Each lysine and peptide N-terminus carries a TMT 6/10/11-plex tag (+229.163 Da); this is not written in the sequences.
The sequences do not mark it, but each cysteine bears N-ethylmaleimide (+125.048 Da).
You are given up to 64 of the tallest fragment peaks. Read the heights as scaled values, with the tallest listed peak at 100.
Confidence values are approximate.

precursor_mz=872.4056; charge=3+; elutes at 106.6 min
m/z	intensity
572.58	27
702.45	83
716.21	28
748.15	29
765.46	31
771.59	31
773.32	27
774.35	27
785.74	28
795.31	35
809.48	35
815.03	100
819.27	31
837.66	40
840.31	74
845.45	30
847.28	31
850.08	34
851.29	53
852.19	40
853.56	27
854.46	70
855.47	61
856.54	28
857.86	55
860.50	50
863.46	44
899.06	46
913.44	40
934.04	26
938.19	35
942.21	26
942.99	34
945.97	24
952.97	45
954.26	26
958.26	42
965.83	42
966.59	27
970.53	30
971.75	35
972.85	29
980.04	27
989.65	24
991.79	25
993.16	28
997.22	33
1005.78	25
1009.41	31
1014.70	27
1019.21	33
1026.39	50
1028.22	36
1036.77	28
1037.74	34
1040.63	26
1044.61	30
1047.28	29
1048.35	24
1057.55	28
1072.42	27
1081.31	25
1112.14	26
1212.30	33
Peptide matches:
- SPETQQMLQMWYDLDEESR 90%
Modified residues: only the fixed ones | Elemental formula: C109[13C]4H172N27[15N]O39S2 | Calculated mass: 2614.1882 Da | Explained intensity: 10% | Bond coverage: 4 of 18 | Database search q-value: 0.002 | Protein's organism: Mus musculus | Neutral mass: 2614.195 Da | Order not fixed by the main ion series: S1-M10, L14-R19
Labelled peaks:
702.45 b10^2
748.15 y6
795.31 b11^2
863.46 y7
1026.39 y8

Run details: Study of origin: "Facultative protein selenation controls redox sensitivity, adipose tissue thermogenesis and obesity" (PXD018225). Material from Mus musculus was analysed. Protein cleavage by trypsin. The fragmentation method was CID, and the measurements were made on LTQ Orbitrap Velos. Fragment tolerance: 0.5 m/z.